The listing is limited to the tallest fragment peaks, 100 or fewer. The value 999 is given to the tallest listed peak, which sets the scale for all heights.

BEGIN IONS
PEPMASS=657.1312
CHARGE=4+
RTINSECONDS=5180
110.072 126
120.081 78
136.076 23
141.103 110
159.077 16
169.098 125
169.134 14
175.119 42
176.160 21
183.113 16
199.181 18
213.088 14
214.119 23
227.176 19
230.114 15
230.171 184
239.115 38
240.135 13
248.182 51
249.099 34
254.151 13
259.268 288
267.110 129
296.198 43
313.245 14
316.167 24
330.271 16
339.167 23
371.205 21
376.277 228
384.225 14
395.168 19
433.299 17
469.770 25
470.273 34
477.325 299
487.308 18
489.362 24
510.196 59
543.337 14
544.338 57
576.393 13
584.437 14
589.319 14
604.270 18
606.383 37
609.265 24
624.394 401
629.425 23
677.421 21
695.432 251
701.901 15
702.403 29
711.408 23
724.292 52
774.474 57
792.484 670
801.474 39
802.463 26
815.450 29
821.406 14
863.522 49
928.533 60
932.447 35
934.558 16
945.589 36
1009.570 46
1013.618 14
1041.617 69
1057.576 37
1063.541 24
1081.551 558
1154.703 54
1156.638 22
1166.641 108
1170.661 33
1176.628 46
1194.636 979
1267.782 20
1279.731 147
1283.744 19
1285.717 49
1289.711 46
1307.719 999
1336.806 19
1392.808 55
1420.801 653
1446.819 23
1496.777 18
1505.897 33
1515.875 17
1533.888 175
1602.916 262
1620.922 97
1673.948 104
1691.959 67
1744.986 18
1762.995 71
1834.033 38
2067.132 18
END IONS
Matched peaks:
mz,ion
1307.72,b10
1194.64,b9
792.48,y5
1420.80,b11
1081.55,b8
624.39,y3
477.33,y2
1602.92,b13-H2O
695.43,y4
376.28,y1
230.17,tag ion
1533.89,b12
1279.73,a10
267.11,b2
110.07,immonium H
169.10,int(AP)
141.10,int(AP-CO)
1166.64,a9
1673.95,b14-H2O
1620.92,b13
120.08,immonium F
1763.00,b15
1691.96,b14
510.20,b5
774.47,y5-H2O
1392.81,a11
724.29,b7
863.52,y6
1176.63,b9-H2O
1289.71,b10-H2O
239.12,a2
1834.03,b16
606.38,y3-H2O
249.10,b2-H2O
1505.90,a12
609.27,b6
316.17,int(PAF)
1063.54,b8-H2O
214.12,int(AAA)
677.42,y4-H2O
395.17,b4
227.18,int(LI)
1744.99,b15-H2O
199.18,int(LI-CO)
1515.88,b12-H2O
159.08,int(SA)
934.56,y7
230.11,int(SAA)
701.90,b11-H2O 2+
584.44,int(K[TMT6plex]LI)
240.14,int(AAP)
Call: HEGADVDK[TMT6plex]LILLSAAAPAFTK[TMT6plex]
Estimated probability: 0.99
Molecular formula: C114[13C]8H199N27[15N]2O34
Calculated monoisotopic mass: 2624.4943 Da
Error: +0.5 ppm
Explained intensity: 83%
Backbone bonds with an ion: 18 of 20
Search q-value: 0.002
Precursor neutral mass: 2624.496 Da
Residues whose order the peaks leave open: H1-E2, G3-A4

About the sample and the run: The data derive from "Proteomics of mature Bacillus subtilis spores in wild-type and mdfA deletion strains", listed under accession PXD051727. Organism of origin: Bacillus subtilis PY79. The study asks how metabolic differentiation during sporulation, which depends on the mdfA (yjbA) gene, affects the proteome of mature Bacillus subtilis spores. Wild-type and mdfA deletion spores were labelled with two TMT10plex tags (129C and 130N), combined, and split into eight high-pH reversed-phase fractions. Recorded for this sample: strain: PY79; material: mature spores; extract: high pH reversed-phase peptide fraction; fraction: 5. The digestion used trypsin. Run on Orbitrap Fusion.